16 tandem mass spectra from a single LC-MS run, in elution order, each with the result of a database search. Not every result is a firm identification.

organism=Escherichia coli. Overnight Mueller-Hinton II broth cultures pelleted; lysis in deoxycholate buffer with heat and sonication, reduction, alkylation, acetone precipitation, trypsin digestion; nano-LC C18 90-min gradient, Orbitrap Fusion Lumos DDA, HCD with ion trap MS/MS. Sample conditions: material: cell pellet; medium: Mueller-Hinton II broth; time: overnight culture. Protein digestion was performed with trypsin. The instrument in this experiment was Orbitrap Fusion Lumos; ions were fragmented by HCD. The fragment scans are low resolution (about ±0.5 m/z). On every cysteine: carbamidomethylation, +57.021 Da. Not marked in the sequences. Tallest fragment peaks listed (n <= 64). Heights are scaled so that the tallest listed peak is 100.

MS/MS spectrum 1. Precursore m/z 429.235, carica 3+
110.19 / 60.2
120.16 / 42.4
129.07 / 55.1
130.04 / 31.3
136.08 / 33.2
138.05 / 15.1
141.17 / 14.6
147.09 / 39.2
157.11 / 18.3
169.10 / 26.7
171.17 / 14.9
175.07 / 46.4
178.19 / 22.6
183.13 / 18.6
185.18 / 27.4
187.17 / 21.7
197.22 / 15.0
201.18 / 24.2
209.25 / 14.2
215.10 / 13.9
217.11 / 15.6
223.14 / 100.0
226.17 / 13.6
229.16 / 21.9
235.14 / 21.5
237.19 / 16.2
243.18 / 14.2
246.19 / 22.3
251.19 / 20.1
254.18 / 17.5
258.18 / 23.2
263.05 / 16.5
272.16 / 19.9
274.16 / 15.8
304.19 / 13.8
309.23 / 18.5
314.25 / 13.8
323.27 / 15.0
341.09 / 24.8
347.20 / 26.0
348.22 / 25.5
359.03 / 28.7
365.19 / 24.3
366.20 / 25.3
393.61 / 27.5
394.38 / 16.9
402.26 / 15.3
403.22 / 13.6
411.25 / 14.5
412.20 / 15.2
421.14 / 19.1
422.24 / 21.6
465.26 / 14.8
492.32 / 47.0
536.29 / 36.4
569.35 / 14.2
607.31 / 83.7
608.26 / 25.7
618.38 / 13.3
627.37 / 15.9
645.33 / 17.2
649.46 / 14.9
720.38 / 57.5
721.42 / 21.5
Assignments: 110.19 [imm(H)], 120.16 [imm(F)], 129.07 [y1-H2O], 147.09 [y1], 246.19 [y2], 309.23 [b3], 402.26 [y4], 422.24 [b4], 569.35 [b5], 618.38 [y6]
Leading candidate: NGHLFVTDGVVK (0.85) / other (0.15)
Monoisotopic mass: 1284.6826 Da; Explained intensity: 19%

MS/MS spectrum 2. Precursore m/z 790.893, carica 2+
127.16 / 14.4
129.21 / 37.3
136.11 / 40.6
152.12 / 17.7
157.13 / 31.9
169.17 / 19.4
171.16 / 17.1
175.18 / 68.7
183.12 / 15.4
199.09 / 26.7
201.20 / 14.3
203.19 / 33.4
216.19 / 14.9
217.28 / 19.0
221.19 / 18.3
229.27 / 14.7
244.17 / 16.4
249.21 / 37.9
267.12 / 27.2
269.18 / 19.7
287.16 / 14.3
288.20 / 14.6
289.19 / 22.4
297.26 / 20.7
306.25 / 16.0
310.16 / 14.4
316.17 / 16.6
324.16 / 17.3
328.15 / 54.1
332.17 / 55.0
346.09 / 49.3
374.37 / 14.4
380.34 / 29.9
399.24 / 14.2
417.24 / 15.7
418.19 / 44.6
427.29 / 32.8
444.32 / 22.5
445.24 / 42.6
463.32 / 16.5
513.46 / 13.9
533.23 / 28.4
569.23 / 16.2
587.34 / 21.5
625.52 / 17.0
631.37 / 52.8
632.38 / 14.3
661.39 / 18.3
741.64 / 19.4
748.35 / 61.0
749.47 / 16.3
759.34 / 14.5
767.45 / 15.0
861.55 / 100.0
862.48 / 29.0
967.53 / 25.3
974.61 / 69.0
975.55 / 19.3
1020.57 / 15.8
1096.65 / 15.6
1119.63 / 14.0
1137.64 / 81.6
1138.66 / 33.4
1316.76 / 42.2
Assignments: 136.11 [imm(Y)], 157.13 [y1-H2O], 175.18 [y1 or a2], 203.19 [b2], 332.17 [b3], 380.34 [y6 2+], 417.24 [a4], 427.29 [b4-H2O], 444.32 [y3], 445.24 [b4], 625.52 [y10 2+], 759.34 [y6], 1020.57 [y8-NH3], 1137.64 [b10], 1138.66 [b10 iso1]
Leading candidate: AMEIVYDEADLRR (0.65) / other (0.35)

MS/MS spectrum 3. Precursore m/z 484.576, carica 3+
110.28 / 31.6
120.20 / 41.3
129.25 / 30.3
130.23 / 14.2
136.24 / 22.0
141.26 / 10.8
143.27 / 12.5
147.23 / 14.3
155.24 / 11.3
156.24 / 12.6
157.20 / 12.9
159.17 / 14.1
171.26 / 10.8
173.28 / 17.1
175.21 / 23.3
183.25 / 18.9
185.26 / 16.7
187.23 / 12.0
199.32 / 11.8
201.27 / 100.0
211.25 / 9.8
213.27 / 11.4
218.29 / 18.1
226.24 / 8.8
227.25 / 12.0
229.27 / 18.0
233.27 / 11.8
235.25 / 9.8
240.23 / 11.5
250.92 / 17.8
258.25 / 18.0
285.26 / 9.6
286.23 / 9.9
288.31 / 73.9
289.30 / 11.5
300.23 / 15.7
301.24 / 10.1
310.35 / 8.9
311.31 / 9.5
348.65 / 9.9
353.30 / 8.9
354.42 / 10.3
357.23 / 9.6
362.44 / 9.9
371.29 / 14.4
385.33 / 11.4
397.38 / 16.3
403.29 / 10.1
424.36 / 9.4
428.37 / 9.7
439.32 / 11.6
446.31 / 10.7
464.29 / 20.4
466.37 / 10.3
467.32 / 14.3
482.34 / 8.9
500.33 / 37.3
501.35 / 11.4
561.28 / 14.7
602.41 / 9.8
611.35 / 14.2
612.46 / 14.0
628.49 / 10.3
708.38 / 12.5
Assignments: 110.28 [imm(H)], 120.20 [imm(F)], 157.20 [y1-H2O], 175.21 [y1], 288.31 [y2], 385.33 [y3-H2O], 403.29 [y3], 464.29 [b3], 482.34 [y4-H2O], 500.33 [y4], 501.35 [y4 iso1], 611.35 [b4]
Leading candidate: YYHFIPMPDLR (0.90)
Monoisotopic mass: 1450.7067 Da; Explained intensity: 28%

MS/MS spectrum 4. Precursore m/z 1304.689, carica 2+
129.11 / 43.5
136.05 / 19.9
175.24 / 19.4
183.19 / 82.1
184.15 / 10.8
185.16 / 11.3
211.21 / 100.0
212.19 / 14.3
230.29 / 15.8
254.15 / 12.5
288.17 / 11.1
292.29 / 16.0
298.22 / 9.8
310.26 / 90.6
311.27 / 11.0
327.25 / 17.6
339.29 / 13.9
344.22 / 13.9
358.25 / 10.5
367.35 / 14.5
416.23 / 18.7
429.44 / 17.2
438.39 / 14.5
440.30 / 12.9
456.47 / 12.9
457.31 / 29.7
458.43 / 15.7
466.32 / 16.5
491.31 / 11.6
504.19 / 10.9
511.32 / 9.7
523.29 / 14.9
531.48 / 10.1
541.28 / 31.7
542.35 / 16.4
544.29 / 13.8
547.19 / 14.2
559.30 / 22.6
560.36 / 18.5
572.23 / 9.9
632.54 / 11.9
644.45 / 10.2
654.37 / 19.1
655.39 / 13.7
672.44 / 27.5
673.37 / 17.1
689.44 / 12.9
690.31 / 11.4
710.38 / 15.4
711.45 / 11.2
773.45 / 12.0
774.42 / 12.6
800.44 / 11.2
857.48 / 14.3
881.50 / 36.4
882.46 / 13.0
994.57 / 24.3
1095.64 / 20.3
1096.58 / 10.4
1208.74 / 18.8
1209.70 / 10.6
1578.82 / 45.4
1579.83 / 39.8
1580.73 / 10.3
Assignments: no assignments
Leading candidate: unassigned

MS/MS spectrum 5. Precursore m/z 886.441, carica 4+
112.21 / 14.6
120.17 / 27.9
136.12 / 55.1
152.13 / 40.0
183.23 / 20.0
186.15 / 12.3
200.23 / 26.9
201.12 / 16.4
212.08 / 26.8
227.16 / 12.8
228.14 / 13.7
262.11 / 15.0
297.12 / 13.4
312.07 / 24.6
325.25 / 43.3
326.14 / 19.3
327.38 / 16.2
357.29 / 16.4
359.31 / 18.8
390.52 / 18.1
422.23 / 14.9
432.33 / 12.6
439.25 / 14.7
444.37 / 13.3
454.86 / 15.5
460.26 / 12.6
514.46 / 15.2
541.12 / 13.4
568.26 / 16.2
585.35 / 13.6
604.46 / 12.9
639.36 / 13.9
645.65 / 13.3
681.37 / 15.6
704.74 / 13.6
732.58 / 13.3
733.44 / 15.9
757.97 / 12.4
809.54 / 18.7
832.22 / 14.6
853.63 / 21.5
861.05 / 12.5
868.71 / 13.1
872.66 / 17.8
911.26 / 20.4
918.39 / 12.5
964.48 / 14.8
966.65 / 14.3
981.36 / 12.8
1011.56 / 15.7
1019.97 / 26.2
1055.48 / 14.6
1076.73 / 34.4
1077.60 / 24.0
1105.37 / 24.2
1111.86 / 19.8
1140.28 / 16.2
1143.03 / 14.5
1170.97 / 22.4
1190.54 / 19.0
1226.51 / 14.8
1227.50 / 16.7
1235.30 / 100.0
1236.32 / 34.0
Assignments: no assignments
Leading candidate: unknown

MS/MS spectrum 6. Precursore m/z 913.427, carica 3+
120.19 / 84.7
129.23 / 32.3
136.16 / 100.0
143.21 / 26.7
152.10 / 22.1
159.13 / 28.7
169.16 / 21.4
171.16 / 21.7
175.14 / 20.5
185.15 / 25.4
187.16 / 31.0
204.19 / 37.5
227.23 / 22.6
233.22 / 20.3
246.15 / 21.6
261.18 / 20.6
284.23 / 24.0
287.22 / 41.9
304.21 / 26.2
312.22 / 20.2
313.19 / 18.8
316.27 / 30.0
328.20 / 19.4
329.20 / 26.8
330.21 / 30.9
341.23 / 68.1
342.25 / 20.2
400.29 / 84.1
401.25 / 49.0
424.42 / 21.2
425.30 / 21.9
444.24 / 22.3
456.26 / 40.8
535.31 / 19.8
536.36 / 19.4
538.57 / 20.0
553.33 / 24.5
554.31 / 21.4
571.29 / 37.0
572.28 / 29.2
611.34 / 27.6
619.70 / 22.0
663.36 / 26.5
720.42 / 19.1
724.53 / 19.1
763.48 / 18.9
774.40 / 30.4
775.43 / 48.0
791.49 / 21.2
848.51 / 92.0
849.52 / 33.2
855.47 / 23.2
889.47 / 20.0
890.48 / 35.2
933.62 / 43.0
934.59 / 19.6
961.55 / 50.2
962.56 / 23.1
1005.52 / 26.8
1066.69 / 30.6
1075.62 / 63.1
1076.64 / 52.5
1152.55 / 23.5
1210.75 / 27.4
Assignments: 120.19 [imm(F)], 129.23 [y1-H2O], 136.16 [imm(Y)], 171.16 [y3 2+], 187.16 [y2-NH3], 204.19 [y2], 287.22 [b2-NH3], 304.21 [b2], 341.23 [y3], 456.26 [y4], 538.57 [b10 2+], 553.33 [y5-NH3], 663.36 [b5], 720.42 [b6], 763.48 [a7], 774.40 [y7], 791.49 [b7], 848.51 [b8], 849.52 [b8 iso1], 961.55 [b9], 962.56 [b9 iso1], 1075.62 [b10], 1076.64 [b10 iso1]
Leading candidate: FRPYVGAGINYTTFFDNGFNDHGK as its M+1 isotope (0.90)
Monoisotopic mass: 2736.2721 Da; Explained intensity: 46%

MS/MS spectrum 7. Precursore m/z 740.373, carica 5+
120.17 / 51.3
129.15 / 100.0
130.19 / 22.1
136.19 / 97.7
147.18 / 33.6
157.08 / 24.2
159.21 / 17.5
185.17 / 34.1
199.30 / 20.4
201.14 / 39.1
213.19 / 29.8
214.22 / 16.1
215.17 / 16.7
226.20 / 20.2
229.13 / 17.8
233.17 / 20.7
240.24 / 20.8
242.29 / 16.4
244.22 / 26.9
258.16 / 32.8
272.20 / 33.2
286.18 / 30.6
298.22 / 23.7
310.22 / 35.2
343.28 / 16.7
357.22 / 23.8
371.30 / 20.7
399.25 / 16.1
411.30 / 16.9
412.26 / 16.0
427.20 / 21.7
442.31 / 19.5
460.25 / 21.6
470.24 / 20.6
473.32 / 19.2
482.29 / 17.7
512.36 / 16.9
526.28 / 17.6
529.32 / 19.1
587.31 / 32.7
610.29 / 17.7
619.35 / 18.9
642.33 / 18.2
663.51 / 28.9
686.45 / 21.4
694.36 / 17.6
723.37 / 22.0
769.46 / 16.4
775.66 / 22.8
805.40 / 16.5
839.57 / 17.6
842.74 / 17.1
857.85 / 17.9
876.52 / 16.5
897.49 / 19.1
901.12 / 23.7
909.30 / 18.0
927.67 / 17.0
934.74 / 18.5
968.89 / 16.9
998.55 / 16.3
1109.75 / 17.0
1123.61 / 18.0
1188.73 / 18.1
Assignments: no assignments
Leading candidate: no confident match

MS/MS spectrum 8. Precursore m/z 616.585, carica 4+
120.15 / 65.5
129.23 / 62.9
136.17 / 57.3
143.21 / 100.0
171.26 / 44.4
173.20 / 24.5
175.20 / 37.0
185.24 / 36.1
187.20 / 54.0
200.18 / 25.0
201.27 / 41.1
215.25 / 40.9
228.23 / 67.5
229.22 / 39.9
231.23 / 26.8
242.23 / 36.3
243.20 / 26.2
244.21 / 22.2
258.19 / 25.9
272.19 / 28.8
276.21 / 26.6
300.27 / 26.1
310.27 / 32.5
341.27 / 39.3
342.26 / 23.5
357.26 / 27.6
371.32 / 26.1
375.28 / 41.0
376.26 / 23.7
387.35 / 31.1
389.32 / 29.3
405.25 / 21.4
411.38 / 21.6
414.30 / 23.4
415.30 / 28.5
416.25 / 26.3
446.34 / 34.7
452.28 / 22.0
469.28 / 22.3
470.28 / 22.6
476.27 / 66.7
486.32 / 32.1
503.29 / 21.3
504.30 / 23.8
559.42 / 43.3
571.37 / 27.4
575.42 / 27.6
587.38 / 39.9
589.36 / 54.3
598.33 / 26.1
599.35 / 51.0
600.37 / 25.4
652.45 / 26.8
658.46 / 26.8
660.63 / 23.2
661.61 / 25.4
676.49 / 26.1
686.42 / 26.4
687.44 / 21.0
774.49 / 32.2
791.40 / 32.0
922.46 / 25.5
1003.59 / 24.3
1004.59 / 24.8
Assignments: 173.20 [y3 2+], 175.20 [y1], 258.19 [b2], 371.32 [b3], 469.28 [b4-NH3], 486.32 [b4]
Leading candidate: EQLDNNLANISSRWLPLPGGLR (0.30) / other (0.70)

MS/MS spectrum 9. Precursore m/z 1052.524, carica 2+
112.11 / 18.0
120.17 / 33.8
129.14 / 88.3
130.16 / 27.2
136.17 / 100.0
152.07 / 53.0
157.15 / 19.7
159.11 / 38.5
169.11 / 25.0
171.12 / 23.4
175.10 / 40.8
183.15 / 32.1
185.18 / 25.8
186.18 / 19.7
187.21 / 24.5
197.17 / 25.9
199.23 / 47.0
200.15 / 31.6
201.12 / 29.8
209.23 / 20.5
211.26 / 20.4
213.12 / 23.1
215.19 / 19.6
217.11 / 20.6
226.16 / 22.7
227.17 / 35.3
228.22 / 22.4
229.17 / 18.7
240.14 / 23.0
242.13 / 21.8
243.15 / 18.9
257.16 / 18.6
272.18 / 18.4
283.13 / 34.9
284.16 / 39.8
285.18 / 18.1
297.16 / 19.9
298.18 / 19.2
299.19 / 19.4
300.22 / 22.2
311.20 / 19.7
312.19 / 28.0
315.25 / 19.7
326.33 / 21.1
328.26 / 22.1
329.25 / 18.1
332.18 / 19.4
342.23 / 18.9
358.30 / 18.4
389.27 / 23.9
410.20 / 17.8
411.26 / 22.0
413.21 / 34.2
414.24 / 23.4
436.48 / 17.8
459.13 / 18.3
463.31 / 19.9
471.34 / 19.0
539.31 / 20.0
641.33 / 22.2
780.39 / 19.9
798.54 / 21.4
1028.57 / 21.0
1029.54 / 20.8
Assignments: no assignments
Leading candidate: no reliable match

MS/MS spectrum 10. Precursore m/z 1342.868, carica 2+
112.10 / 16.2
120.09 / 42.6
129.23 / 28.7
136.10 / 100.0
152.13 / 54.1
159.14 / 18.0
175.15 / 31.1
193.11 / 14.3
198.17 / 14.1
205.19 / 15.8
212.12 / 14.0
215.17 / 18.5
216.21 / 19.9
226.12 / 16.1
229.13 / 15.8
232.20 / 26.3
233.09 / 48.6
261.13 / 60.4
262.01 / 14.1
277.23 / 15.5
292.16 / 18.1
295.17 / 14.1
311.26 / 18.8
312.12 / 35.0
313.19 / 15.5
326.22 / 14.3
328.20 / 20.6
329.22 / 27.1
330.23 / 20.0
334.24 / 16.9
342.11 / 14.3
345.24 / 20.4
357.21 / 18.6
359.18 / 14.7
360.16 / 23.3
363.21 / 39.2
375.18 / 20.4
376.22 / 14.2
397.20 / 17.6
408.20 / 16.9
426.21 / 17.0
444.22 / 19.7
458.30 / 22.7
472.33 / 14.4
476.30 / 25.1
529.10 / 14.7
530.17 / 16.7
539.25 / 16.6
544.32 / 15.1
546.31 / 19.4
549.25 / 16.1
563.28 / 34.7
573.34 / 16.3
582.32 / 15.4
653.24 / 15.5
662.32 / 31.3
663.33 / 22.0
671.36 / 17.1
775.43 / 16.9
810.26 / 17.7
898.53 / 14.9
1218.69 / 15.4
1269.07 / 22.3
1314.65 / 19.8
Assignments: no assignments
Leading candidate: unknown

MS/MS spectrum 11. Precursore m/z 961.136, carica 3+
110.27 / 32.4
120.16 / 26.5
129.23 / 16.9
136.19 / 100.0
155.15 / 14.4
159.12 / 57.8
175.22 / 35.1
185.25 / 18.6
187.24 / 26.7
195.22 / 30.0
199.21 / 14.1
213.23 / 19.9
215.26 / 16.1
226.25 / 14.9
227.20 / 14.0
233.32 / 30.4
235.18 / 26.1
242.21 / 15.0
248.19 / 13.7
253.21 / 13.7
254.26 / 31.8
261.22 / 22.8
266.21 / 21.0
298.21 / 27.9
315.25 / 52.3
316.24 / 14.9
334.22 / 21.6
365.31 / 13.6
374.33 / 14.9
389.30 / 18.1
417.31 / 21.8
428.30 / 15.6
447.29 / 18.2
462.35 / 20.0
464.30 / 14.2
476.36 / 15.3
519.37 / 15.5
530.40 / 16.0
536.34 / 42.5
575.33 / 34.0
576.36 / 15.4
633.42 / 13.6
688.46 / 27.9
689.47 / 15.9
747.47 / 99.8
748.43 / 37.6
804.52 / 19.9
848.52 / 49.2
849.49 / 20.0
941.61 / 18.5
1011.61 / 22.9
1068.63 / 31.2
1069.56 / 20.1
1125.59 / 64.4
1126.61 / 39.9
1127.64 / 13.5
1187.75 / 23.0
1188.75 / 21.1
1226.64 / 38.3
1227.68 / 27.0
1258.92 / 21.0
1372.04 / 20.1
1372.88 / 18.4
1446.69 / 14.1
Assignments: no assignments
Leading candidate: not identified

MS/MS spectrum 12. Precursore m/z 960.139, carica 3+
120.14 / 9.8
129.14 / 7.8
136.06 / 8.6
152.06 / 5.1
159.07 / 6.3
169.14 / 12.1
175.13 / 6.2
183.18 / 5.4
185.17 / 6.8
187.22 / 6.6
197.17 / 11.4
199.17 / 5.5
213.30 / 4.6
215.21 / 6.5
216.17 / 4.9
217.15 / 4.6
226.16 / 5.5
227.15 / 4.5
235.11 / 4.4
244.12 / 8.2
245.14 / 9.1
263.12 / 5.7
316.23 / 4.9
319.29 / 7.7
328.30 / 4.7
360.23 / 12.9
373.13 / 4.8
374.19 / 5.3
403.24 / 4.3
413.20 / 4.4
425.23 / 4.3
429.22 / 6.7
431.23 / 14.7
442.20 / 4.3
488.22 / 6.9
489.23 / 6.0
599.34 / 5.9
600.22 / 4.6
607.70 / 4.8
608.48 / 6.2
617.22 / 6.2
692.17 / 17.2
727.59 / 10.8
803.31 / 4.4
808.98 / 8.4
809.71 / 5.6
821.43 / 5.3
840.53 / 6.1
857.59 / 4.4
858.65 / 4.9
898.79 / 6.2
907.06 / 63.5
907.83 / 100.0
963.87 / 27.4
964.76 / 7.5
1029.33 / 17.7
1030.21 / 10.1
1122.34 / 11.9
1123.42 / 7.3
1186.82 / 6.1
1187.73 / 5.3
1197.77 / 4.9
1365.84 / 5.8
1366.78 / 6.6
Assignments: no assignments
Leading candidate: unidentified

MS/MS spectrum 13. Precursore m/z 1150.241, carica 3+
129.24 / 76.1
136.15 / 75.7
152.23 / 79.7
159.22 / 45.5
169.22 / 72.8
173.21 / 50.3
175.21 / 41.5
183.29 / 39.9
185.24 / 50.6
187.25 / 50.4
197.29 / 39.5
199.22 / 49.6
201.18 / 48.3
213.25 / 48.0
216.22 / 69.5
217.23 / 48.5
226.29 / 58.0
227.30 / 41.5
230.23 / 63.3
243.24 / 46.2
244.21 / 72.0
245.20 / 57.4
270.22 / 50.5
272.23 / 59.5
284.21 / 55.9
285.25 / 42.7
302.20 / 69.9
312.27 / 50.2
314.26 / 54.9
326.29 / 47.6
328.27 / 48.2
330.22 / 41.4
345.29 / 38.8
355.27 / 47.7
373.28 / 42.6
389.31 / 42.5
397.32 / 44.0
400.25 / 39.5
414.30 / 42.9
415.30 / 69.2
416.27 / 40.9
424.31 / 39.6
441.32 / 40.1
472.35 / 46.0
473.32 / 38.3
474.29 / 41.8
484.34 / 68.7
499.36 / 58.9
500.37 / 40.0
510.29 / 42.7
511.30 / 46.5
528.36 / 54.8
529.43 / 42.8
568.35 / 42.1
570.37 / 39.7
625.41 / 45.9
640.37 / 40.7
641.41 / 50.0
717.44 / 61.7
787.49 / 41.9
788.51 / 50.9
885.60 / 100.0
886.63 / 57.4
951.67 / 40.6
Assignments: no assignments
Leading candidate: unknown

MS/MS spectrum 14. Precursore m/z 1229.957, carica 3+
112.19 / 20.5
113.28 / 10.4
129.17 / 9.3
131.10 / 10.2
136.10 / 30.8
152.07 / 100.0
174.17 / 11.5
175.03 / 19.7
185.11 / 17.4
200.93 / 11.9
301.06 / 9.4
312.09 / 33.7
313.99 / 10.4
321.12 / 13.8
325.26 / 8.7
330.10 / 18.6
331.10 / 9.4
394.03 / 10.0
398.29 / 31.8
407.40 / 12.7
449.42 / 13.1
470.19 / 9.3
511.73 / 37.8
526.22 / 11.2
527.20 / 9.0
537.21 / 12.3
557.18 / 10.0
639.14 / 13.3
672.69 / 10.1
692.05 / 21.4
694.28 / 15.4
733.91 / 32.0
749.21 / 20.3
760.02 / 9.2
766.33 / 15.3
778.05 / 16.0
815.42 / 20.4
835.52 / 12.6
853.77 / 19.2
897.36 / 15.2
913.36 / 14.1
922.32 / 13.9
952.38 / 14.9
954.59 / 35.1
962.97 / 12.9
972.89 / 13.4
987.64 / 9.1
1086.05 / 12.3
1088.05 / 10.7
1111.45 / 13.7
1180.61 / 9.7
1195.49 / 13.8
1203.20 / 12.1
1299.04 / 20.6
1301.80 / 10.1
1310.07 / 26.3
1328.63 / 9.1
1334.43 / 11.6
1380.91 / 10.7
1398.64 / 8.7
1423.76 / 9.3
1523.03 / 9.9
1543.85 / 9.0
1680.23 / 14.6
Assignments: no assignments
Leading candidate: unassigned

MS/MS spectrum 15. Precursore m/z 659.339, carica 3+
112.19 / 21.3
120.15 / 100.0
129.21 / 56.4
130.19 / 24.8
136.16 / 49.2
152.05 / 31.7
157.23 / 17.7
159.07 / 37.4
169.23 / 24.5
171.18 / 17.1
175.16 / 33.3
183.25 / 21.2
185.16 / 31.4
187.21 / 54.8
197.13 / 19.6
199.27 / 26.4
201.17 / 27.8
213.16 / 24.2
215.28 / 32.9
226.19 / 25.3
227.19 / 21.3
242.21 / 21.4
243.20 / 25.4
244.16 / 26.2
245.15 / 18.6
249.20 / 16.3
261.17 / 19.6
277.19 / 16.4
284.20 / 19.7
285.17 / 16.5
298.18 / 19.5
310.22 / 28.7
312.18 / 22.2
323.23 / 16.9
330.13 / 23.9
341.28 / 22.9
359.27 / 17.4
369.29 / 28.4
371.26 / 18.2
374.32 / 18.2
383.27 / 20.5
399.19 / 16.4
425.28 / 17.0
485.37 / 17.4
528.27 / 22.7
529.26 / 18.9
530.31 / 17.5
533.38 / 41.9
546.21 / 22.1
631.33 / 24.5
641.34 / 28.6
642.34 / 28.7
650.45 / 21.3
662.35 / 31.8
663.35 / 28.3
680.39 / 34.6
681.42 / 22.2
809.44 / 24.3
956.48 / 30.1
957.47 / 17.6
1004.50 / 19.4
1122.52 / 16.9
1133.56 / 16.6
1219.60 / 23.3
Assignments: no assignments
Leading candidate: not identified

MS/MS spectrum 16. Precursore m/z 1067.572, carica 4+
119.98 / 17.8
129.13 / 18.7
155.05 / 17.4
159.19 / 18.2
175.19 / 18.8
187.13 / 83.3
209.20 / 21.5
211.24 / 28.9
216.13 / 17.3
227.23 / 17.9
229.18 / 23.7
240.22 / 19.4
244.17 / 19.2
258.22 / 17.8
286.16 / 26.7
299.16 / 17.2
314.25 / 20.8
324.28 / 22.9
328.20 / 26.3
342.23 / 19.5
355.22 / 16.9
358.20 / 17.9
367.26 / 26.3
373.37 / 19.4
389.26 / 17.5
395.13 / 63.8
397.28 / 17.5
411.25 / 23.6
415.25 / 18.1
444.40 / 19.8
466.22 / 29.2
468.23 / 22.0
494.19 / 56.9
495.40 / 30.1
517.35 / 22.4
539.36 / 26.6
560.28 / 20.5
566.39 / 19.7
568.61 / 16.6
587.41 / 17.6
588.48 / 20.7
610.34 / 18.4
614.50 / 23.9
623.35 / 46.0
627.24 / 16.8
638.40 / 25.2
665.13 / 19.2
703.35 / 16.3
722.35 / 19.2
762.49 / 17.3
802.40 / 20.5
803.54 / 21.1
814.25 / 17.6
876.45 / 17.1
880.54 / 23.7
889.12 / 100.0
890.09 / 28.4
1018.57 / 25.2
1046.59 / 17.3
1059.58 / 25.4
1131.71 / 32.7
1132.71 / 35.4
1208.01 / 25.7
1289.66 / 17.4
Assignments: no assignments
Leading candidate: unassigned